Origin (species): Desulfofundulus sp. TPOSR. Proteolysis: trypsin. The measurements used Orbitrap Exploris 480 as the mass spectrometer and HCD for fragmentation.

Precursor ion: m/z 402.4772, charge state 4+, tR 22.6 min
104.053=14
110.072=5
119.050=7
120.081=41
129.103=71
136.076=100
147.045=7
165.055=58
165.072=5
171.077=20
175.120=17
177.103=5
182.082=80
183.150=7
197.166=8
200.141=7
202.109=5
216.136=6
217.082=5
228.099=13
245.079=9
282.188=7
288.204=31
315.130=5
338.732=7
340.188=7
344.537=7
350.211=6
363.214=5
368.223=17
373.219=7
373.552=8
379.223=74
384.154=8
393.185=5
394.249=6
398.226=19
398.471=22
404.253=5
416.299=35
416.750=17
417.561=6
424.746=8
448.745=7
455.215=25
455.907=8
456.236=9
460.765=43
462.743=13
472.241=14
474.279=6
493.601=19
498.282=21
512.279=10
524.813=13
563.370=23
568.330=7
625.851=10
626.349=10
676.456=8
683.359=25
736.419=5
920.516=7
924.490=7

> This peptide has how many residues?
Residues: 13.

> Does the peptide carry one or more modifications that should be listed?
No modification to report.

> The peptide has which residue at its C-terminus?
Arginine [R].

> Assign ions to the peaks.
175.120 is y1+ | 288.204 is y2+ | 416.299 is y3+ | 563.370 is y4+ | 282.188 is y4++ | 676.456 is y5+ | 338.732 is y5++ | 920.516 is y7+ | 460.765 is y7++ | 524.813 is y8++ | 350.211 is y8+++ | 568.330 is y9++ | 379.223 is y9+++ | 625.851 is y10++ | 417.561 is y10+++ | 683.359 is y11++ | 455.907 is y11+++ | 493.601 is y12+++ | 472.241 is b4+ | 200.141 is y3-NH3++ | 394.249 is y6-H2O++ | 340.188 is b3-NH3+ | 455.215 is b4-NH3+ | 393.185 is b7-NH3++ | 398.226 is precursor-NH3++++ | 216.136 is int. SK | 217.082 is int. DE-CO | 245.079 is int. DE | 120.081 is F immonium | 626.349 is y10++ iso1

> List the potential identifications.
1. KLDDSKDELFKLR (confidence 0.99)

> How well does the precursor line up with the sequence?
Theoretical m/z = 402.4754, thus error = +4.4 ppm.

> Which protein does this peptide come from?
Large ribosomal subunit protein uL29 (rpmC, A0A1M6G8I7, Desulfofundulus thermosubterraneus), residues 17 to 29.